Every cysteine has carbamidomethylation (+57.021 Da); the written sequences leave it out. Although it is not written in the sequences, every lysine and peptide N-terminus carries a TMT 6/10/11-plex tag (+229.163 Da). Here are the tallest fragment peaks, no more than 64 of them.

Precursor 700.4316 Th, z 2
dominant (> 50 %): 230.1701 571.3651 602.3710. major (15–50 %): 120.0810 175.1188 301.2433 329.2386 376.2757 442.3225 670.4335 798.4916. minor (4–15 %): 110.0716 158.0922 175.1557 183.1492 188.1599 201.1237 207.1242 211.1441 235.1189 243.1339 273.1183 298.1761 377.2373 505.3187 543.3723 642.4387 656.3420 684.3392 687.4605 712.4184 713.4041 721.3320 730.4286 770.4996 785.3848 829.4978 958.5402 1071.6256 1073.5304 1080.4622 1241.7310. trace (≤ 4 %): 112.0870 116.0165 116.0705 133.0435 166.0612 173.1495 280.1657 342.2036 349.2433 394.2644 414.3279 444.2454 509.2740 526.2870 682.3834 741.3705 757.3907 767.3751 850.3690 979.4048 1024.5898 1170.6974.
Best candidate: VLEVQPEK
Assignment confidence: very strong, 99%
Elemental formula: C58[13C]8H112N12[15N]2O18 | Calculated monoisotopic mass: 1398.8488 Da | Protein match: Pumilio homolog 3 (PUM3, Q15397) | Residues: 294-301 | Observed mass: 1398.849 Da | Residues whose order the peaks leave open: none
Matched peaks:
376.2757,y1 +K
505.3187,y2 +E
602.3710,y3 +P
730.4286,y4 +Q
829.4978,y5 +V
958.5402,y6 +E
1071.6256,y7 +L
329.2386,b1 +V
442.3225,b2 +L
571.3651,b3 +E
670.4335,b4 +V
798.4916,b5 +Q
1024.5898,b7 +PE
712.4184,y4-H2O
713.4041,y4-NH3
301.2433,a1
414.3279,a2
543.3723,a3
642.4387,a4
770.4996,a5
243.1339,int. LE
342.2036,int. LEV
230.1701,intact tag

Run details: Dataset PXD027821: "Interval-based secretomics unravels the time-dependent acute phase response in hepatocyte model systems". Species of origin: Homo sapiens. enzyme=trypsin. These spectra were measured on Q Exactive.